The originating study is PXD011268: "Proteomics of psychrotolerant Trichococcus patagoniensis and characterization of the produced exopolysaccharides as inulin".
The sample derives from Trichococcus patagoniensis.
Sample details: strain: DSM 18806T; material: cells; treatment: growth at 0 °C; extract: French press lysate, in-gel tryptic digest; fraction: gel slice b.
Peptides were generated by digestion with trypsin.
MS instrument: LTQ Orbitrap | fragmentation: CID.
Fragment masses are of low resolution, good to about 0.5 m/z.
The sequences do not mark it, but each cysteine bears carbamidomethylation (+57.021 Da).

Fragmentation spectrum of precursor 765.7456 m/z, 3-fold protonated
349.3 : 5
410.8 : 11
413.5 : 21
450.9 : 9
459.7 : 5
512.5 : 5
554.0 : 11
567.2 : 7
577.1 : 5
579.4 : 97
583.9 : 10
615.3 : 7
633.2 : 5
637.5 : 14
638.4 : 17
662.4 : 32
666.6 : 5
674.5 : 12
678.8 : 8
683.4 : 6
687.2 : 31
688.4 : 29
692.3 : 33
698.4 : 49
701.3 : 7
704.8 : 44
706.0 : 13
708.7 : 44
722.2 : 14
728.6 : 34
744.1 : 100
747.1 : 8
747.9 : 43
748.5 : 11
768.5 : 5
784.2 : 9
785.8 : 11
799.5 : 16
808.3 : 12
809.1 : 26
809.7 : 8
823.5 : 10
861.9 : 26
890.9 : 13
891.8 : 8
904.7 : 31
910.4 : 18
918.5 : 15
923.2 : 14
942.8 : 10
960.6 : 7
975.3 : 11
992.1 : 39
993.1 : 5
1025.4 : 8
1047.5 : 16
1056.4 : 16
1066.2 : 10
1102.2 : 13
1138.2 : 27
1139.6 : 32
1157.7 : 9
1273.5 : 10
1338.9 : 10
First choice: IAQM[Oxidation]GYEITDPAEIKILFAR
P(correct): 0.90
PTMs: oxidation on M4 | Molecular formula: C104H167N25O31S | Calculated mass: 2294.1981 Da | Precursor mass error: +7.4 ppm | Matched intensity: 35% | Bond coverage: 9 of 19 | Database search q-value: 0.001 | Protein: 2-isopropylmalate synthase (leuA, A0A2T5IAV5) | Neutral mass: 2294.215 Da
Annotation:
m/z 579.4: y10(2+)
m/z 687.2: y12(2+)
m/z 744.1: y13(2+)
m/z 747.1: y6
m/z 799.5: y14-18(2+)
m/z 808.3: y14(2+)
m/z 809.1: b7
m/z 918.5: y16(2+)
m/z 942.8: b17-18(2+)
m/z 992.1: y17(2+)
m/z 1025.4: b18(2+)
m/z 1056.4: y18(2+)
m/z 1138.2: b10
m/z 1157.7: y10